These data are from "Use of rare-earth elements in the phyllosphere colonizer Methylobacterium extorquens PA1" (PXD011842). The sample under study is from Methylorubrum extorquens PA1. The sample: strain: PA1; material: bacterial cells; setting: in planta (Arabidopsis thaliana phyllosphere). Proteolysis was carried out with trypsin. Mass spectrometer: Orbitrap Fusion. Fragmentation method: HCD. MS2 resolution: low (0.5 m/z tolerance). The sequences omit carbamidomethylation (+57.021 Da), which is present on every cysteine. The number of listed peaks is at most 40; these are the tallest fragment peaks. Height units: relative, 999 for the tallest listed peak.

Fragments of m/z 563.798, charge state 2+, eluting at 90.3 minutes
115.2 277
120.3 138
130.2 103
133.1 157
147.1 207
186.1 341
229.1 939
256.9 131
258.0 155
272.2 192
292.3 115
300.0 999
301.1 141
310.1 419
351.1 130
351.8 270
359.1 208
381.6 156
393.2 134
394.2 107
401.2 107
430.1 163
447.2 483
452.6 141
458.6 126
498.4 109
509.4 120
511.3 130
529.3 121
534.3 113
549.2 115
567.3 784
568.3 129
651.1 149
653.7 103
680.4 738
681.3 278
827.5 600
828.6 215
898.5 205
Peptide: [+43.0058]-ANAFLGSLYK
Confidence: 90%
PTMs: carbamylation on the N-terminus; Elemental formula: C52H79N13O15; Share of listed intensity explained: 66%; Backbone bonds with an ion: 7 of 9; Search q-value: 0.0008; Protein match: Sulfate ABC transporter substrate-binding protein (KEC54_03190, A0AAX3WGA7)
Peak identities: {"b1": 115.2, "y1-NH3": 130.2, "y1": 147.1, "b2": 229.1, "a3": 272.2, "b3": 300.0, "y2": 310.1, "b4-NH3": 430.1, "b4": 447.2, "y5": 567.3, "y5 iso1": 568.3, "y6": 680.4, "y6 iso1": 681.3, "y7": 827.5, "y7 iso1": 828.6, "y8": 898.5}